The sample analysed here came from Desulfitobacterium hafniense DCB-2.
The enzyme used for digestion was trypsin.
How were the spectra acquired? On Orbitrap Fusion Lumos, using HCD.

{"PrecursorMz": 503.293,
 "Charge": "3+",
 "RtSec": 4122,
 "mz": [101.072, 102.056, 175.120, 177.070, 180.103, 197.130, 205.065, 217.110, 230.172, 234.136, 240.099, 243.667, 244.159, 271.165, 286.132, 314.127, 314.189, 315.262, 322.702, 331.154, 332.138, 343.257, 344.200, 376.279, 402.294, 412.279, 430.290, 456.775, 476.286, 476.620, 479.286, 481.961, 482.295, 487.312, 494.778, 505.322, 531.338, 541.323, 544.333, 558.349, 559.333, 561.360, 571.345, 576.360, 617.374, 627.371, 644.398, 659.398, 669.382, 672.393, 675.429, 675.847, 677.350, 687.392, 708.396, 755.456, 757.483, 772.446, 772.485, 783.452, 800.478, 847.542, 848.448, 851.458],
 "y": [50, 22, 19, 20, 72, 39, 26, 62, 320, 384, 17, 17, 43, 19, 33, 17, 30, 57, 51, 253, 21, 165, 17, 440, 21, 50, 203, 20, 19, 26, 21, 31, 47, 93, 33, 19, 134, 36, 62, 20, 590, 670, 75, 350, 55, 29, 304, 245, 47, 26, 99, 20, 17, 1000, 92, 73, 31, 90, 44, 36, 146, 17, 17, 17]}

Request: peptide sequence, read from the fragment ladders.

Precursor (3+) at m/z 503.293: neutral mass 1506.857 Da.

y series, C-terminal end first, starting from the mass of water plus a proton (19.018):
y1 376.279: +357.261 = K(+229.16)
y3 561.360: +185.081 = a gap consistent with A + N, or G + Q
y4 708.396: +147.036 = M(+15.99)
From the last y ion to the intact peptide (MH+): 799.47 = an unread stretch

b ladder from the N-terminus, baseline proton = 1.007:
b1 343.257: +342.250 = L/I with the terminal +229.16
b2 430.290: +87.033 = S
b3 559.333: +129.043 = E
b4 687.392: +128.059 = Q
b5 800.478: +113.086 = L/I

Putting the steps together: (tmt)-LSEQLM(ox)[gap 185.081]K(tmt). This is not a full sequence. Any L could be I.

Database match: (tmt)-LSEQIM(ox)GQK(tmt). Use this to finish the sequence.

GQ weighs 185.080, for the gap of 185.081.
Peptide mass: 1506.848 Da (calculated).

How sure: 0.99
Fragment ions:
101.072  imm. Q
102.056  imm. E
177.070  int. M(ox)G-CO
205.065  int. M(ox)G
230.172  intact tag
244.159  y(2)-NH3++
315.262  a(1)+
343.257  b(1)+
376.279  y(1)+
402.294  a(2)+
412.279  b(2)-H2O+
430.290  b(2)+
481.961  p-CH4SO+++
482.295  p-CH4SO+++ isotope
487.312  y(2)-NH3+
531.338  a(3)+
541.323  b(3)-H2O+
544.333  y(3)-NH3+
559.333  b(3)+
561.360  y(3)+
644.398  y(4)-CH4SO+
659.398  a(4)+
669.382  b(4)-H2O+
687.392  b(4)+
708.396  y(4)+
757.483  y(5)-CH4SO+
772.485  a(5)+
783.452  b(5)-NH3+
800.478  b(5)+